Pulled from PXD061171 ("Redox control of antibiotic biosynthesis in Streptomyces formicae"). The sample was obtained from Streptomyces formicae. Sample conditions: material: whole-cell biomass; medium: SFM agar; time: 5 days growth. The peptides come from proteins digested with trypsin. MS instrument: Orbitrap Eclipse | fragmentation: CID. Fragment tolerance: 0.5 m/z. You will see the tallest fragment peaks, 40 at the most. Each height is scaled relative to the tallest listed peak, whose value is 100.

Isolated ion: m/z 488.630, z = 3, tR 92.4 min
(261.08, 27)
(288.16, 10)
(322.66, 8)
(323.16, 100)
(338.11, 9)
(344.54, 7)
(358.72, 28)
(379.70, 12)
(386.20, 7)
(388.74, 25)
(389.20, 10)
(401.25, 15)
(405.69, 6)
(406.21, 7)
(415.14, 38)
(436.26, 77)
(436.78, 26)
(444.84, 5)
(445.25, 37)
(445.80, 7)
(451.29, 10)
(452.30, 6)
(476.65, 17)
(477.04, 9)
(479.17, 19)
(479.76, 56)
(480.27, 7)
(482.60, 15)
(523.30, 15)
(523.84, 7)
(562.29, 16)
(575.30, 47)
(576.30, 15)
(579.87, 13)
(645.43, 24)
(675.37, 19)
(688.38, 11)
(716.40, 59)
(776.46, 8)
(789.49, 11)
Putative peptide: [+304.2071]-DAAITLSSLLR (confidence 99%)
Modifications: a TMTpro tag on the N-terminus
Calculated monoisotopic mass: 1462.8680 Da
Intensity explained: 51%
Bonds covered: 7 of 10
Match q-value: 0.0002
Order taken from the database: D1-A3
Peak identities: y2 = 288.16 | y3 = 401.25 | y5 = 575.30 | y6 = 688.38 | y7 = 789.49 | b3 = 562.29 | b4 = 675.37 | b5 = 776.46 | b5^2 = 388.74 | b6^2 = 445.25 | b10^2 = 645.43 | y7-H2O^2 = 386.20 | b5-H2O^2 = 379.70 | b6-H2O^2 = 436.26 | b7-H2O^2 = 479.76 | b9-H2O^2 = 579.87 | y10^2 or b8-H2O^2 = 523.30 | precursor-H2O^3 = 482.60 | y5 M+1 = 576.30